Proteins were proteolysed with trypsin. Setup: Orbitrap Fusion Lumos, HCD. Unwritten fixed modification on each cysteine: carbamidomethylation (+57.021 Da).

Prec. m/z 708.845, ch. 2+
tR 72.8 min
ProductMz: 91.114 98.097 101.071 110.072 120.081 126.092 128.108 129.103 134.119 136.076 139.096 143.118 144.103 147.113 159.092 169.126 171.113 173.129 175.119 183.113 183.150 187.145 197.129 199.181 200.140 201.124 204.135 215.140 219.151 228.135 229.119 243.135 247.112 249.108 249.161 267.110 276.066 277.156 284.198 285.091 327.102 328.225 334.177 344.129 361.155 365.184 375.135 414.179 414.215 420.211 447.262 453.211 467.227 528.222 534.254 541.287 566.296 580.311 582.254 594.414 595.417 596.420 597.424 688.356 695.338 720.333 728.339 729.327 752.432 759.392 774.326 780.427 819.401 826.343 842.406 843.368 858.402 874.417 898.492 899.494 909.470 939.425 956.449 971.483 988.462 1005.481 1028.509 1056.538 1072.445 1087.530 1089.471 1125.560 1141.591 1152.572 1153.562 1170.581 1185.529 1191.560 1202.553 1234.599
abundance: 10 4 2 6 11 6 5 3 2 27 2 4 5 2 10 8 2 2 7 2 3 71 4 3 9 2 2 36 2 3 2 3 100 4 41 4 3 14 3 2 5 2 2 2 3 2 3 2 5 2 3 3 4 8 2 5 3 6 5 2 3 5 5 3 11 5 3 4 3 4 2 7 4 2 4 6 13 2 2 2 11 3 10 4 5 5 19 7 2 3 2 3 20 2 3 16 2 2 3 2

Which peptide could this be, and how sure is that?
1. TLIDSLHEFNPM | 99%

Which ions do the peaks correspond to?
247.112 (y2 +PM), 361.155 (y3 +N), 774.326 (y6 +HEF), 1089.471 (y9 +DSL), 1202.553 (y10 +I), 215.140 (b2 +TL), 328.225 (b3 +I), 780.427 (b7), 909.470 (b8 +E), 1056.538 (b9 +F), 1170.581 (b10 +N), 344.129 (y3-17), 1072.445 (y9-17), 1185.529 (y10-17), 197.129 (b2-18), 1152.572 (b10-18), 1153.562 (b10-17), 187.145 (a2), 752.432 (a7), 173.129 (internal SL-28), 183.113 (internal SL-18), 201.124 (internal SL), 229.119 (internal ID), 267.110 (internal HE), 414.179 (internal HEF), 453.211 (internal DSLH), 467.227 (internal SLHE), 528.222 (internal HEFN), 110.072 (Imm-H), 120.081 (Imm-F)

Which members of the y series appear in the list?
y2, y3, y6, y9 and y10.

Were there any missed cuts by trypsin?
There are none.